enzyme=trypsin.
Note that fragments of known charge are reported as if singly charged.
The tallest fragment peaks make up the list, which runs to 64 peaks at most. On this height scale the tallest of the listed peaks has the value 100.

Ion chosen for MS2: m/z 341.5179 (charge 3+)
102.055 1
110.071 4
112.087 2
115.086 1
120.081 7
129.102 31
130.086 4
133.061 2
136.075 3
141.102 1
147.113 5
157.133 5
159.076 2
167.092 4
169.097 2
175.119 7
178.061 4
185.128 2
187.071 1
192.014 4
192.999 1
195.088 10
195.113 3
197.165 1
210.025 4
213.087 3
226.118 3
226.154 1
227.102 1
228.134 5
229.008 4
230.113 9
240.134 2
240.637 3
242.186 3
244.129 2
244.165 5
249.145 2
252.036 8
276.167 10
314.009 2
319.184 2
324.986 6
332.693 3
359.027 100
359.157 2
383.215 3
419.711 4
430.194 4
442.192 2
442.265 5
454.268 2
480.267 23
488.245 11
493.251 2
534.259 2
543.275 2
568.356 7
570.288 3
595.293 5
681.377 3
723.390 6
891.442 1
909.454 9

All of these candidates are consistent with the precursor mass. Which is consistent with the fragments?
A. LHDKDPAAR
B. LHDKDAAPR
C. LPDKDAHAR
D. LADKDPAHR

(D)

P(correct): 0.99
Peak assignments: y4 at 480.267, y8 at 909.454, y1 at 175.119, y6 at 723.390, y5 at 595.293, a2 at 157.133, Imm-H at 110.071, y7^2 at 419.711, y4^2 at 240.637, y3 at 383.215, b5 at 543.275, b2 at 185.128, Imm-R-NH3 at 112.087, y8-H2O at 891.442